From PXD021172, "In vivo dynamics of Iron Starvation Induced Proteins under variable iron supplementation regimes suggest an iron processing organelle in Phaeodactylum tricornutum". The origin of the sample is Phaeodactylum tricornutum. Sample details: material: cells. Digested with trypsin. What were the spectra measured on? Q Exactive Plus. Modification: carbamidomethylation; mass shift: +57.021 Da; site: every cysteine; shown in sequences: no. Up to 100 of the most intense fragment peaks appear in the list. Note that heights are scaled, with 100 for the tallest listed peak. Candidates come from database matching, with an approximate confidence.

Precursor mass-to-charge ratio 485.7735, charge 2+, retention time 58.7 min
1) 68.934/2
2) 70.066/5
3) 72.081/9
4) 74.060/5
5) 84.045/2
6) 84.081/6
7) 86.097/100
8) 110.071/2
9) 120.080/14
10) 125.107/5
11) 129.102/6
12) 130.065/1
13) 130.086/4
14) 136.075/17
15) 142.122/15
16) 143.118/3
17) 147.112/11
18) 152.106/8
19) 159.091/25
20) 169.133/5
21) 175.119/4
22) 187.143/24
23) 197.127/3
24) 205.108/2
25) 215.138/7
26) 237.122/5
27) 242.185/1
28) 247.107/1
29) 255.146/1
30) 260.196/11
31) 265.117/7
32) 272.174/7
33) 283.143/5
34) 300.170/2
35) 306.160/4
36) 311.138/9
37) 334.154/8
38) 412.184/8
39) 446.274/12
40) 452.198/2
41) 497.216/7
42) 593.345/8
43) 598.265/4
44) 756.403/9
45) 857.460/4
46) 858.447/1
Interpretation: LTYFWIK 99%
Elemental formula: C51H71N9O10
Monoisotopic mass: 969.5324 Da
Intensity explained: 83%
Backbone bonds with an ion: 6 of 6
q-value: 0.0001
Precursor neutral mass: 969.532 Da
Peaks accounted for:
y1	147.112
y2	260.196
y3	446.274
y4	593.345
y5	756.403
y6	857.460
b2	215.138
y1-H2O	129.102
y1-NH3	130.086
y2-H2O	242.185
b2-H2O	197.127
a2	187.143
internal TY-CO	237.122
internal TY-H2O	247.107
internal TY	265.117
internal WI-CO	272.174
internal YF-CO	283.143
internal WI	300.170
internal FW-CO	306.160
internal YF	311.138
internal FW	334.154
internal TYF	412.184
internal YFW	497.216
internal TYFW	598.265
Imm-T	74.060
Imm-K-NH3	84.081
Imm-L/I	86.097
Imm-F	120.080
Imm-Y	136.075
Imm-W	159.091